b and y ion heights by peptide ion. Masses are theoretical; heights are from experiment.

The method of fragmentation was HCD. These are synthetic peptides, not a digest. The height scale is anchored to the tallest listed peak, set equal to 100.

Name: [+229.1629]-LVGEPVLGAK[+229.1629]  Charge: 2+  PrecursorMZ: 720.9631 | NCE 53
[343.254,100] [b1]; [376.276,26] [y1]; [442.323,32] [b2]; [447.313,9] [y2]; [499.344,27] [b3]; [504.334,20] [y3]; [617.418,11] [y4]; [628.387,22] [b4]; [716.487,2] [y5]; [725.440,6] [b5]
[813.540,5] [y6]; [824.508,2] [b6]

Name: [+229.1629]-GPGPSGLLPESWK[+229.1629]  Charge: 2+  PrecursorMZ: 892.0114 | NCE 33
[287.192,42] [b1]; [376.276,41] [y1]; [384.244,5] [b2]; [441.266,22] [b3]; [538.319,2] [b4]; [562.355,16] [y2]; [623.356,2] [y9^2]; [625.351,11] [b5]; [649.387,30] [y3]; [671.882,2] [y10^2]
[682.372,11] [b6]; [700.393,2] [y11^2]; [748.919,27] [y12^2]; [778.430,3] [y4]; [795.456,35] [b7]; [875.482,100] [y5]; [908.540,58] [b8]; [988.567,16] [y6]; [1101.651,3] [y7]; [1134.636,9] [b10]
[1158.672,6] [y8]; [1221.668,4] [b11]; [1245.704,1] [y9]; [1342.757,5] [y10]; [1399.778,2] [y11]; [1407.747,2] [b12]; [1496.831,6] [y12]

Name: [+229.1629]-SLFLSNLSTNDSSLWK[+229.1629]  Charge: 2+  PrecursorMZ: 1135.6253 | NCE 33
[317.202,43] [b1]; [376.276,96] [y1]; [430.286,67] [b2]; [562.355,76] [y2]; [577.355,100] [b3]; [675.439,20] [y3]; [690.439,77] [b4]; [762.471,17] [y4]; [777.471,38] [b5]; [849.503,76] [y5]
[891.514,45] [b6]; [964.530,14] [y6]; [1004.598,47] [b7]; [1078.573,17] [y7]; [1091.630,21] [b8]; [1179.621,21] [y8]; [1192.677,5] [b9]; [1266.653,41] [y9]; [1306.720,4] [b10]; [1379.737,12] [y10]
[1421.747,19] [b11]; [1493.780,10] [y11]; [1508.779,3] [b12]; [1580.812,19] [y12]; [1595.811,4] [b13]; [1693.896,7] [y13]; [1708.896,5] [b14]; [1840.964,5] [y14]; [1894.975,3] [b15]

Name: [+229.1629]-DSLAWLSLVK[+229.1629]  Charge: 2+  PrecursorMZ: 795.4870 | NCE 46
[345.197,100] [b1]; [376.276,37] [y1]; [432.229,33] [b2]; [475.344,16] [y2]; [545.313,31] [b3]; [588.428,4] [y3]; [616.350,48] [b4]; [675.460,12] [y4]; [788.544,6] [y5]; [802.430,19] [b5]
[915.514,8] [b6]; [1002.546,6] [b7]; [1045.661,1] [y7]

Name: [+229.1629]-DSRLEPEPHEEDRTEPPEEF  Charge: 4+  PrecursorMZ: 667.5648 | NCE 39
[166.086,67] [y1]; [294.669,13] [b3^2]; [345.197,37] [b1]; [351.211,3] [b4^2]; [415.732,49] [b5^2]; [430.893,5] [b9^3]; [464.258,10] [b6^2]; [473.907,4] [b10^3]; [516.921,3] [b11^3]; [528.780,100] [b7^2]
[577.306,28] [b8^2]; [588.330,3] [b3]; [607.297,11] [b13^3]; [618.277,8] [y5]; [640.980,7] [b14^3]; [645.836,14] [b9^2]; [683.994,37] [b15^3]; [710.357,12] [b10^2]; [716.345,26] [b16^3]; [748.696,7] [b17^3]
[774.878,8] [b11^2]; [791.710,13] [b18^3]; [830.457,7] [b5]; [832.392,13] [b12^2]; [834.724,3] [b19^3]; [1025.487,3] [b15^2]; [1056.552,8] [b7]

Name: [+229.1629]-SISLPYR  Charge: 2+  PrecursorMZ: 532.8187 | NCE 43
[175.119,94] [y1]; [317.202,40] [b1]; [338.182,5] [y2]; [430.286,33] [b2]; [435.235,26] [y3]; [517.318,100] [b3]; [548.319,6] [y4]; [630.402,40] [b4]; [635.351,9] [y5]; [727.455,2] [b5]
[748.435,6] [y6]

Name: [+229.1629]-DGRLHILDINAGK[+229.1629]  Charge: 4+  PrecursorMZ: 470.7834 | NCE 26
[217.152,1] [y2^2]; [252.671,5] [y3^2]; [309.692,2] [y4^2]; [345.197,3] [b1]; [376.276,32] [y1]; [383.891,24] [b8^3]; [404.735,6] [b5^2]; [421.585,2] [b9^3]; [433.297,62] [y2]; [459.600,15] [b10^3]
[461.277,8] [b6^2]; [483.279,4] [b11^3]; [504.334,25] [y3]; [517.819,10] [b7^2]; [575.333,100] [b8^2]; [618.377,6] [y4]; [631.875,47] [b9^2]; [688.896,55] [b10^2]; [724.415,1] [b11^2]

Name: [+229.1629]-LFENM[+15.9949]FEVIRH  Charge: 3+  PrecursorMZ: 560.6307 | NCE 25
[156.077,41] [y1]; [262.669,7] [y4^2]; [312.178,23] [y2]; [327.190,5] [y5^2]; [343.254,5] [b1]; [400.724,24] [y6^2]; [425.262,48] [y3]; [474.242,16] [y7^2]; [490.323,20] [b2]; [524.330,83] [y4]
[531.263,11] [y8^2]; [619.365,35] [b3]; [653.373,100] [y5]; [733.408,93] [b4]; [762.908,37] [b10^2]; [800.441,69] [y6]; [880.444,51] [b5]; [947.477,3] [y7]; [1027.512,6] [b6]; [1156.555,5] [b7]

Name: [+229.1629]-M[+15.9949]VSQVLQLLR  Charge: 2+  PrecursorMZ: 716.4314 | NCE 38
[175.119,100] [y1]; [288.203,10] [y2]; [377.206,27] [b1]; [401.287,10] [y3]; [476.274,8] [b2]; [529.346,11] [y4]; [563.306,4] [b3]; [642.430,18] [y5]; [691.365,20] [b4]; [741.498,12] [y6]
[790.433,22] [b5]; [869.557,17] [y7]; [903.517,12] [b6]; [956.589,41] [y8]; [1031.576,6] [b7]; [1055.657,34] [y9]; [1144.660,2] [b8]

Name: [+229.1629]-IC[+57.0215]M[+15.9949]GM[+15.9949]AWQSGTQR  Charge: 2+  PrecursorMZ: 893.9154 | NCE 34
[175.119,12] [y1]; [303.178,2] [y2]; [343.254,19] [b1]; [404.225,1] [y3]; [461.247,5] [y4]; [503.285,7] [b2]; [548.279,4] [y5]; [650.320,1] [b3]; [676.337,3] [y6]; [707.342,2] [b4]
[862.417,100] [y7]; [925.414,2] [b6]; [933.454,5] [y8]; [1137.511,1] [y10]

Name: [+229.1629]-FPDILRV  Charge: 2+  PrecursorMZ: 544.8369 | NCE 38
[118.086,1] [y1]; [274.187,4] [y2]; [356.721,1] [y6^2]; [377.239,45] [b1]; [387.271,4] [y3]; [486.297,16] [b6^2]; [500.355,63] [y4]; [589.318,100] [b3]; [615.382,3] [y5]; [702.402,41] [b4]
[712.435,40] [y6]; [815.486,16] [b5]